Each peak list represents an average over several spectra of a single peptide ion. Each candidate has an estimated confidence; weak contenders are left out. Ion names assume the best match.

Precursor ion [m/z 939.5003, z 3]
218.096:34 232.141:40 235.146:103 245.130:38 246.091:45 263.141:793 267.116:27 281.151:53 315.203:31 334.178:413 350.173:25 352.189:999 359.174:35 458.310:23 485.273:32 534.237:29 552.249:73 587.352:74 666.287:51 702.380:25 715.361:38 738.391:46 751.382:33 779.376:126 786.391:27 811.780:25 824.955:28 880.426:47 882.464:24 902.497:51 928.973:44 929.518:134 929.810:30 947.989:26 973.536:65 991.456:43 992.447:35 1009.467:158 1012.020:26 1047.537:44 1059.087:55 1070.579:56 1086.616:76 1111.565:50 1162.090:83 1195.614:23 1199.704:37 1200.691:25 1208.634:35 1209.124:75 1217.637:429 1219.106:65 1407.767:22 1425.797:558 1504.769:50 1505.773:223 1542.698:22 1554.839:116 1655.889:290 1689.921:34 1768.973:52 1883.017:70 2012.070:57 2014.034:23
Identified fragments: 232.141 y2 +GR, 458.310 y4 +LI, 587.352 y5 +E, 702.380 y6 +D, 902.497 y8 +SL, 973.536 y9 +A, 1086.616 y10 +L, 1199.704 y11 +I, 1425.797 y13 +PE, 1554.839 y14 +E, 1655.889 y15 +T, 1768.973 y16 +I, 1883.017 y17 +N, 2012.070 y18 +E, 1070.579 y19++ +K, 485.273 KENI internal, 1200.691 y11 iso1
Potential peptides: {"IPRM[Oxidation]YKENITEPEILASLDELIGR": 0.95}
Mods: oxidation on M4 | Calculated mass: 2815.4790 Da | Backbone bonds with an ion: 15 of 23 | Source protein: Sulfite reductase [NADPH] hemoprotein beta-component (cysI, P17846) | Species: Escherichia coli | Order not shown by the fragments: I1-Y5, P12-E13, S17-L18, G23-R24

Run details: The sample was prepared from Escherichia coli. These are HCD spectra.